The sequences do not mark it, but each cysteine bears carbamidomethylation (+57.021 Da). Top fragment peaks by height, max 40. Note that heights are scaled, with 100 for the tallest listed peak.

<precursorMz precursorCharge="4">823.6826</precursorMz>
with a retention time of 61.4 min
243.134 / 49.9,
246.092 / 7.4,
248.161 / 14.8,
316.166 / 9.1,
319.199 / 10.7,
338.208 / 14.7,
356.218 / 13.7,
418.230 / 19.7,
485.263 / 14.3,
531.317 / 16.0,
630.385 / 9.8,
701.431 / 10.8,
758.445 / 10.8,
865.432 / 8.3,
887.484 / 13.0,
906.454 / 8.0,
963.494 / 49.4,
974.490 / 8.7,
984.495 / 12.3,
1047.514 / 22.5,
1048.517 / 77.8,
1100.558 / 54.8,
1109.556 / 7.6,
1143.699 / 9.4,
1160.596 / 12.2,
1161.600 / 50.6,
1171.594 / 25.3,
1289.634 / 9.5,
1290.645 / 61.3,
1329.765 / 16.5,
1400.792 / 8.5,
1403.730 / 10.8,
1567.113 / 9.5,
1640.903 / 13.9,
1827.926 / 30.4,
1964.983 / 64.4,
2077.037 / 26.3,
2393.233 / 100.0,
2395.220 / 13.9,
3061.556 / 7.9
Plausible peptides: {"IVQTLENTPAFIHGGPFANIAHGCNSILATK": 0.90}
PTMs: only the fixed ones
Molecular formula: C147H231N41O43S
Monoisotopic mass: 3290.6870 Da
Protein match: Formate--tetrahydrofolate ligase (fhs, A0A0B7GWW1)
Residues: 258-288
Measured neutral mass: 3290.701 Da
Peptide ends: one end was not made by the enzyme
Annotation: 2393.233: y23, 1964.983: y19, 1100.558: y10, 243.134: LE internal, 963.494: y9, 1827.926: y18, 1171.594: y11, 248.161: y2, 984.495: y28+++, 319.199: y3, 316.166: PAF internal, 974.490: y19-NH3++, 3061.556: y29-H2O

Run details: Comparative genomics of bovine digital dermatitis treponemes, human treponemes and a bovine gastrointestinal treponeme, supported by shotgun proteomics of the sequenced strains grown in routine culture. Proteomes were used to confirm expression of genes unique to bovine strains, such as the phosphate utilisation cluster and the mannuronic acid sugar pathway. Sample conditions: organism: Treponema phagedenis; material: cell pellet. Enzyme used for proteolysis: trypsin. What were the spectra measured on? Q Exactive.